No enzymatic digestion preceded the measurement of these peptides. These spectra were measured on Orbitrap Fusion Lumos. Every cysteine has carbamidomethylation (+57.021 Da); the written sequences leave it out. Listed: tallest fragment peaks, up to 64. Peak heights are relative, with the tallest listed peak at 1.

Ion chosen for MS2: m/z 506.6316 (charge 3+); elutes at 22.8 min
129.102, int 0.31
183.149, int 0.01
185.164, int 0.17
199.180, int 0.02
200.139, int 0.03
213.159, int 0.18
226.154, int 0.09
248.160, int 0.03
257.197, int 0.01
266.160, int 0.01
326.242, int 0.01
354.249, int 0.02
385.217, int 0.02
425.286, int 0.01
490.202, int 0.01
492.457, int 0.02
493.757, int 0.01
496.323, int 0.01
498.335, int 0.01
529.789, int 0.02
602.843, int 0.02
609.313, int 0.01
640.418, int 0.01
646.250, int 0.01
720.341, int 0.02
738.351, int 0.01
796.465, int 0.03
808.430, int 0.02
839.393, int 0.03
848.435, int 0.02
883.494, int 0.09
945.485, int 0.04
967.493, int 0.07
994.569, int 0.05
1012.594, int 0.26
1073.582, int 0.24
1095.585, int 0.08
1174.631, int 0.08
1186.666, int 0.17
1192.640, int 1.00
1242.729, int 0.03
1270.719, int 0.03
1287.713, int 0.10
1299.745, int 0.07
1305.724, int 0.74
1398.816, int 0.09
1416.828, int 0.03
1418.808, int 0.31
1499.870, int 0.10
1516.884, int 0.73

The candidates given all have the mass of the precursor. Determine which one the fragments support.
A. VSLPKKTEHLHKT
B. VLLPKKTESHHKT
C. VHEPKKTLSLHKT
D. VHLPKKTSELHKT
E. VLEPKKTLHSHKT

VLLPKKTESHHKT, labeled B.

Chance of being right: 99%
Marked peaks:
a_2	185.164
b_2	213.159
int(PK)	226.154
y_2	248.160
int(KK)	257.197
int(HK)	266.160
b_3	326.242
int(PKK)	354.249
y_3	385.217
y_5	609.313
y_6-H2O	720.341
y_6	738.351
y_7	839.393
y_8	967.493
y_9	1095.585
y_10-H2O	1174.631
y_10	1192.640
a_11	1242.729
b_11	1270.719
y_11-H2O	1287.713
y_11	1305.724
b_12	1398.816
y_12	1418.808